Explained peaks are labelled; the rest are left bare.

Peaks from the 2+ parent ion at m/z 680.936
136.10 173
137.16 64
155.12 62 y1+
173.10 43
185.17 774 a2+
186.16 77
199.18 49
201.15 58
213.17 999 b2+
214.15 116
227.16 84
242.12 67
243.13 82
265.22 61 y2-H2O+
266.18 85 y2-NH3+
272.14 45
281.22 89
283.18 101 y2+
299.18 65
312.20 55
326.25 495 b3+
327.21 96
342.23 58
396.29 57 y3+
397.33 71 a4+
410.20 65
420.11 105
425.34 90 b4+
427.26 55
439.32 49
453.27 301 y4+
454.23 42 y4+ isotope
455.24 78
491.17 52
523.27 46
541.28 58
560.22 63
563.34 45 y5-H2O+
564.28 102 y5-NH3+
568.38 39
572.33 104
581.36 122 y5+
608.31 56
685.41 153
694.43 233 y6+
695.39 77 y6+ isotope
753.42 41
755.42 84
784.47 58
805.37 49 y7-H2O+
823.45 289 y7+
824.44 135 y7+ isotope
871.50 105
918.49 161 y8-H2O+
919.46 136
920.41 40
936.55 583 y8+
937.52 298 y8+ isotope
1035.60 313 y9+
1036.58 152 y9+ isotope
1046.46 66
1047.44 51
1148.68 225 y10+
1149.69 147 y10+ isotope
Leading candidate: VLLVLELQGLQK(+8.01)
Probability correct: 0.99
Mods: a heavy SILAC label on K12; Backbone bonds with an ion: 10 of 11; Measured neutral mass: 1359.857 Da; Order taken from the database: V1-L2

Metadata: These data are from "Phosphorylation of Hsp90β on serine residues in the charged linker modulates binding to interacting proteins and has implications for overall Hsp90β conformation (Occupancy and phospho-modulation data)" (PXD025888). Material from Homo sapiens was analysed. The instrument used was Orbitrap Fusion. Fragment m/z values are accurate only to about 0.5.